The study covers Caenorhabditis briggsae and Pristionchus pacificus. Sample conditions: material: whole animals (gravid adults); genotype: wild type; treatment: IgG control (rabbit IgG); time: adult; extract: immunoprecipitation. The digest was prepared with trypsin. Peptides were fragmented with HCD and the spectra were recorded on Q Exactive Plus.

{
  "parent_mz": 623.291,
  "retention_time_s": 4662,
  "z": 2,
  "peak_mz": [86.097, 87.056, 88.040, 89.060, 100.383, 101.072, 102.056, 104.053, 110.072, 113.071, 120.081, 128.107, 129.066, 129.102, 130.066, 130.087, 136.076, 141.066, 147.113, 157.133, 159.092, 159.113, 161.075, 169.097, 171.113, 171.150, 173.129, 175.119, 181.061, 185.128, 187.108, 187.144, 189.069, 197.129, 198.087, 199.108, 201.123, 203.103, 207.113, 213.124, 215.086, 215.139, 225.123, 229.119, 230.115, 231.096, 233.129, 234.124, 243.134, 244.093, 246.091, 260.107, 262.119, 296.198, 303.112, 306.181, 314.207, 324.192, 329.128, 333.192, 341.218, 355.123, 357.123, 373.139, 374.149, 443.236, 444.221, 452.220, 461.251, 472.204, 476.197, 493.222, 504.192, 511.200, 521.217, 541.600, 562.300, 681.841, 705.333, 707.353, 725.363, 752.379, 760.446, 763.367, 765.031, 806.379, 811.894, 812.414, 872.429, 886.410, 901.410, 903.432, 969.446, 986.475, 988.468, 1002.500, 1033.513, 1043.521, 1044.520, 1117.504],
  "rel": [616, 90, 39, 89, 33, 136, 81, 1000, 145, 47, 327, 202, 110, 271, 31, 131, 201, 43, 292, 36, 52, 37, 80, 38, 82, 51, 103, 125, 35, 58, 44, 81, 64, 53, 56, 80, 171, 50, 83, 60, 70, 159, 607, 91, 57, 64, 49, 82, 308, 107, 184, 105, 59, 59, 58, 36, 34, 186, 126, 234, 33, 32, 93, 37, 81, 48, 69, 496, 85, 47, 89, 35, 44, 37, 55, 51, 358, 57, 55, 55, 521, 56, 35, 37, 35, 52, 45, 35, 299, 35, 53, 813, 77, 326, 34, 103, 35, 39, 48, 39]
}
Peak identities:
ion	m/z
y1+ +K	147.113
y2+ +W	333.192
y3+ +Q	461.251
y4+ +T	562.300
y5+ +Y	725.363
y6+ +F	872.429
y7+ +N	986.475
y8+ +M	1117.504
b2+ +AG	129.066
b3+ +M	260.107
b4+ +N	374.149
b5+ +F	521.217
y1-H2O+	129.102
y1-NH3+	130.087
y3-NH3+	444.221
y5-H2O+	707.353
y7-NH3+	969.446
b4-NH3+	357.123
b5-NH3+	504.192
a2+	101.072
a5+	493.222
internal-GMN	303.112
imm. N	87.056
imm. M	104.053
imm. F	120.081
imm. Y	136.076
imm. W	159.092
Interpretation: AGMNFYTQWK (prob. 0.99)
Modified residues: none
Chemical formula: C58H80N14O15S
Protein's organism: Pristionchus pacificus